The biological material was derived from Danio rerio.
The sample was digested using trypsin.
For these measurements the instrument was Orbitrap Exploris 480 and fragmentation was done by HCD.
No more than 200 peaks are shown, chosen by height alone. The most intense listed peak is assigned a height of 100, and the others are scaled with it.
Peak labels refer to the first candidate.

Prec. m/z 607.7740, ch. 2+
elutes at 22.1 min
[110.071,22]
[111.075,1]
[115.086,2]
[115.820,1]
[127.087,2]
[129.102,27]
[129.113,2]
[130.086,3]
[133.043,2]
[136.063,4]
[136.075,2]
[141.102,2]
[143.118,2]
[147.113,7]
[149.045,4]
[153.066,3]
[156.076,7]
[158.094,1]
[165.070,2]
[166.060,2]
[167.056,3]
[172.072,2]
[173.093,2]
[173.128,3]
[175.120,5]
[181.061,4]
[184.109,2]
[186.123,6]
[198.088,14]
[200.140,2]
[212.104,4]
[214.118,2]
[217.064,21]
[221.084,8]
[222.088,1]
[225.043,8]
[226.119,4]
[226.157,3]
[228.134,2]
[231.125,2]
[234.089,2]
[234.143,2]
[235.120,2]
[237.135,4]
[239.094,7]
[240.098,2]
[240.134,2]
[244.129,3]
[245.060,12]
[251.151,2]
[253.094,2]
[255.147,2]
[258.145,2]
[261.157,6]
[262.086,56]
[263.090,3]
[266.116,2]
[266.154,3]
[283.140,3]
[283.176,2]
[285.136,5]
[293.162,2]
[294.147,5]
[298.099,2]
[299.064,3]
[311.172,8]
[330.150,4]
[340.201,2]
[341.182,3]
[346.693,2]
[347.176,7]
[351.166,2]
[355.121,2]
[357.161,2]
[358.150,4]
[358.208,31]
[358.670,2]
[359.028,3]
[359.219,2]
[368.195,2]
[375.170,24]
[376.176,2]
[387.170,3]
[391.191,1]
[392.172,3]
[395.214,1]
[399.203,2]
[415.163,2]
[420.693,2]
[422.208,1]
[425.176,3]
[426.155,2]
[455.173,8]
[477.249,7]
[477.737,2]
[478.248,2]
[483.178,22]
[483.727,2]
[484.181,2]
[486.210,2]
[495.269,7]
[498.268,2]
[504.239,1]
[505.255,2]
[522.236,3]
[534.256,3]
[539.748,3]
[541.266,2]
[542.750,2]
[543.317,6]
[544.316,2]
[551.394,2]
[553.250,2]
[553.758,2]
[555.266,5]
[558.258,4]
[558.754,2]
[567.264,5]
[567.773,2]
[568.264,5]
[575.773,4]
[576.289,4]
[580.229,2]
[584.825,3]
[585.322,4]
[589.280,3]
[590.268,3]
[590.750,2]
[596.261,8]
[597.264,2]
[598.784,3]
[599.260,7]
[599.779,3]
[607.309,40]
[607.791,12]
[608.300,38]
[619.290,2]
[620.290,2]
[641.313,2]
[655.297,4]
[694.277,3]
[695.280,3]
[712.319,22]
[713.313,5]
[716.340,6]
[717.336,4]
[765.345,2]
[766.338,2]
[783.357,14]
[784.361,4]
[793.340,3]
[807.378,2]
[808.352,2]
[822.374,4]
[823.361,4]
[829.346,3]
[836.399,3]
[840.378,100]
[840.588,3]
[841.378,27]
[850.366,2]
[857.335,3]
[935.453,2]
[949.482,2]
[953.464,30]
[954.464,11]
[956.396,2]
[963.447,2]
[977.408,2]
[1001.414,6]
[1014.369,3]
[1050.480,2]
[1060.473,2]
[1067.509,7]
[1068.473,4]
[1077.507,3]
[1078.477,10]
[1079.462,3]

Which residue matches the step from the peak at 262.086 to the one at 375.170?
The gap equals 113.084 and corresponds to leucine or isoleucine (L/I), which has a residue mass of 113.084.

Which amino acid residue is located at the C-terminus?
Lysine, symbol K.

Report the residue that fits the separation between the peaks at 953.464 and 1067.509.
The gap is 114.045, which matches asparagine (N), residue mass 114.043.

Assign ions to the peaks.
147.11 y1 +K, 261.16 y2 +N, 358.21 y3 +P, 495.27 y4 +H, 655.30 y5 +C[+57.0215], 712.32 y6 +G, 783.36 y7 +A, 840.38 y8 +G, 420.69 y8^2, 953.46 y9 +I, 1067.51 y10 +N, 534.26 y10^2, 262.09 b2 +M[+15.9949]N, 375.17 b3 +I, 857.34 b8, 129.10 y1-H2O, 130.09 y1-NH3, 244.13 y2-NH3, 340.20 y3-H2O, 341.18 y3-NH3, 766.34 y7-NH3, 823.36 y8-NH3, 1050.48 y10-NH3, 198.09 b2-CH4SO, 245.06 b2-NH3, 311.17 b3-CH4SO, 357.16 b3-H2O, 368.20 b4-CH4SO, 415.16 b4-NH3, 793.34 b8-CH4SO, 234.09 a2, 347.18 a3, 829.35 a8, 575.77 parent-CH4SO^2, 599.26 parent-NH3^2, 184.11 int PN-CO, 200.14 int NI-CO, 212.10 int PN, 228.13 int NI, 235.12 int HP, 298.10 int C[+57.0215]H, 355.12 int GC[+57.0215]H, 426.16 int AGC[+57.0215]H, 110.07 Imm-H, 133.04 Imm-C(cam), 111.08 Imm-H iso1, 263.09 b2 iso1, 376.18 b3 iso1, 784.36 y7 iso1, 841.38 y8 iso1, 954.46 y9 iso1

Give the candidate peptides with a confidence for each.
M[+15.9949]NIGAGC[+57.0215]HPNK (confident)

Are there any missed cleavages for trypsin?
No.